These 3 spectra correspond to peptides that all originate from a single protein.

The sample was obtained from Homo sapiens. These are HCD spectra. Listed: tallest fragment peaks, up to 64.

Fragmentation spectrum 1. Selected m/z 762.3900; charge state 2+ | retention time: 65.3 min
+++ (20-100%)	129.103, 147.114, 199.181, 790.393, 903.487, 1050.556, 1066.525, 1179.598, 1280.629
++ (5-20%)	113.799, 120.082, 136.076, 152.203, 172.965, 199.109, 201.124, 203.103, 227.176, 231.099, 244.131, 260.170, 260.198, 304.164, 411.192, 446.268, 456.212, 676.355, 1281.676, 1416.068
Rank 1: SGVTEFLNTEGELK [99%]
Fragment annotation: {"1050.556": "y_9", "790.393": "y_7", "903.487": "y_8", "1179.598": "y_10", "1280.629": "y_11", "147.114": "y_1", "129.103": "y_1-H2O", "260.198": "y_2", "231.099": "int TE", "456.212": "b_5-H2O", "676.355": "y_6", "120.082": "immonium F", "244.131": "b_3", "201.124": "int VT", "446.268": "y_4", "203.103": "int TE-CO"}

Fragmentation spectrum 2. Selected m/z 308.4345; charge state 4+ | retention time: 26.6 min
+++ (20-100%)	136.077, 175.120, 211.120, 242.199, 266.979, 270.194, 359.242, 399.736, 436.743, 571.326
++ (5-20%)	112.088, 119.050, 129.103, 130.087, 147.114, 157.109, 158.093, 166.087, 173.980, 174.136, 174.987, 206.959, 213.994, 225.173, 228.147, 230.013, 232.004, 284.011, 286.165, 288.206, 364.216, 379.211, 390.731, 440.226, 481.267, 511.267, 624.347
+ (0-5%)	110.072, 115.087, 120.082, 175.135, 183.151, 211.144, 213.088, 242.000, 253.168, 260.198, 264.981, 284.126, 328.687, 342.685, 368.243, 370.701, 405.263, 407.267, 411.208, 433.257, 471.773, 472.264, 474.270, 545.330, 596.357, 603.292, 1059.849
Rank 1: RLYARPDAIR [99%]
Fragment annotation: {"136.077": "immonium Y", "399.736": "y_7^2+", "270.194": "b_2", "242.199": "a_2", "436.743": "b_7^2+", "175.120": "y_1", "571.326": "y_5", "359.242": "y_3", "440.226": "int ARPD", "157.109": "y_1-H2O", "481.267": "y_8^2+", "288.206": "y_2", "364.216": "y_6^2+", "286.165": "y_5^2+", "112.088": "immonium R-NH3", "228.147": "int AR", "390.731": "y_7-H2O^2+", "158.093": "y_1-NH3", "433.257": "b_3", "253.168": "b_2-NH3", "213.088": "int PD", "474.270": "y_4", "405.263": "a_3", "472.264": "b_8^2+", "284.126": "int PDA"}

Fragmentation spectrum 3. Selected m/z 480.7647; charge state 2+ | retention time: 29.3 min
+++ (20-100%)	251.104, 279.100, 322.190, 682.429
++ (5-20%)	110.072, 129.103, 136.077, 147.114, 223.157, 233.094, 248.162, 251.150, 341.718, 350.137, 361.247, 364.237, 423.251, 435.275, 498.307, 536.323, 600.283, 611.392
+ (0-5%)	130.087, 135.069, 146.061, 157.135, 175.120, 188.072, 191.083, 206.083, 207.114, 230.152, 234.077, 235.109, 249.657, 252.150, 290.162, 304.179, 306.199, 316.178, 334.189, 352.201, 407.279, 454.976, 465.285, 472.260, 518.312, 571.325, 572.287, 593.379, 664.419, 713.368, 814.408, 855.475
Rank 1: DYALHITK [99%]
Fragment annotation: {"251.104": "a_2", "682.429": "y_6", "322.190": "int ALH", "279.100": "b_2", "251.150": "int LH", "611.392": "y_5", "136.077": "immonium Y", "498.307": "y_4", "435.275": "int ALHI", "350.137": "b_3", "110.072": "immonium H", "361.247": "y_3", "248.162": "y_2", "147.114": "y_1", "223.157": "int LH-CO", "364.237": "int LHI", "423.251": "y_7^2+", "129.103": "y_1-H2O", "600.283": "b_5", "341.718": "y_6^2+", "130.087": "y_1-NH3", "207.114": "int YA-CO", "713.368": "b_6", "352.201": "int HIT", "664.419": "y_6-H2O", "572.287": "a_5", "306.199": "y_5^2+", "465.285": "int LHIT", "235.109": "int YA", "230.152": "y_2-H2O", "249.657": "y_4^2+", "814.408": "b_7", "334.189": "int HIT-H2O", "593.379": "y_5-H2O"}

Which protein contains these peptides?
Thyrotropin-releasing hormone-degrading ectoenzyme (TRHDE, Q9UKU6).

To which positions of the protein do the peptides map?
RLYARPDAIR (398-407), DYALHITK (412-419), SGVTEFLNTEGELK (1008-1021).

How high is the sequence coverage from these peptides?
The sequence coverage is 32 of 1069 residues, equal to 3%.